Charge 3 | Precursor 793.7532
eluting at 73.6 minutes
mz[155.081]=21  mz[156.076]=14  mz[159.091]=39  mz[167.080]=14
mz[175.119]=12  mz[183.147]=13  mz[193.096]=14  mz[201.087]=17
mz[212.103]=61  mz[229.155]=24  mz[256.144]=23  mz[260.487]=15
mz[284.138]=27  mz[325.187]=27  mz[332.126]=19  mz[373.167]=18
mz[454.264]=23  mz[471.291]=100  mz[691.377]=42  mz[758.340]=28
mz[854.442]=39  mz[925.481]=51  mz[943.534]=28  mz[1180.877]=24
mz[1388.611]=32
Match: ATAEMIKVVEPWVAYGYPNLK
How sure: 90%
Modified residues: none
Chemical formula: C112H171N25O30S
Cleavages seen: 6 of 20
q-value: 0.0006
Protein match: 60S ribosomal protein L7 (MMYC01_208150, A0A175VSZ5)
Neutral mass: 2378.238 Da
Order not shown by the fragments: A1-E4, M5-V9, E10-V13, G16-Y17, P18-K21
Peak labels: y4 = 471.291 | y6 = 691.377 | y7 = 854.442 | y8 = 925.481 | b4 = 373.167 | b9 = 943.534 | y4-17 = 454.264 | b2-18 = 155.081 | internal AE = 201.087 | internal PN = 212.103 | internal PW-28 = 256.144 | internal PW = 284.138 | internal PNL = 325.187 | internal AEM = 332.126 | imm. W = 159.091

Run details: The sample comes from Madurella mycetomatis. The protease used was trypsin. MS/MS on Q Exactive, fragmentation by HCD.